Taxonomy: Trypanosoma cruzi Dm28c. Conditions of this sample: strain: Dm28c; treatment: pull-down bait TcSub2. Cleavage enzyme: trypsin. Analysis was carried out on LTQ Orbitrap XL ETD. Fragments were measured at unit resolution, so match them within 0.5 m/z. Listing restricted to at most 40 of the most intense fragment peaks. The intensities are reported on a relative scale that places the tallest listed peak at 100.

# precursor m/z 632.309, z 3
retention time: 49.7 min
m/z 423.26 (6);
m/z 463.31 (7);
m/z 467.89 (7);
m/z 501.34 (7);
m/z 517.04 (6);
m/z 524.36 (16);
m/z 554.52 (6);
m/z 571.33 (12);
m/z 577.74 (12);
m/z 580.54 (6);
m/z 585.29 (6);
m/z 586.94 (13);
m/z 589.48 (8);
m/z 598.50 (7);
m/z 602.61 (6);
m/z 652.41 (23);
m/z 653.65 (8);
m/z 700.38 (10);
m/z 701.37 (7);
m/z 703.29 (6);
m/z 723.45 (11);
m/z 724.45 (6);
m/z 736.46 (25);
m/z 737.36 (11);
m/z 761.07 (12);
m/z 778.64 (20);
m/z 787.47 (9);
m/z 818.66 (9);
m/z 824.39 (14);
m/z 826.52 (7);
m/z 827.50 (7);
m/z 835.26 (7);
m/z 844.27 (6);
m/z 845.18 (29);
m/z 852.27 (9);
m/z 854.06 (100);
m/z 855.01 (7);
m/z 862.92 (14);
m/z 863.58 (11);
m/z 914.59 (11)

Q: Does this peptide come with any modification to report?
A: No, none to report.

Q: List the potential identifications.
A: AVADDVEGSVQTAQTTFR
Est. probability: 99%

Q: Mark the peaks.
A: 423.26 is y3, 524.36 is y4, 652.41 is y5, 723.45 is y6, 824.39 is y7, 598.50 is y11++, 827.50 is y15++, 862.92 is y16++, 571.33 is b6, 700.38 is b7, 586.94 is b12++, 787.47 is b16++, 761.07 is y14-H2O++, 854.06 is y16-H2O++, 463.31 is b10-H2O++, 778.64 is b16-H2O++, 724.45 is y6 isotope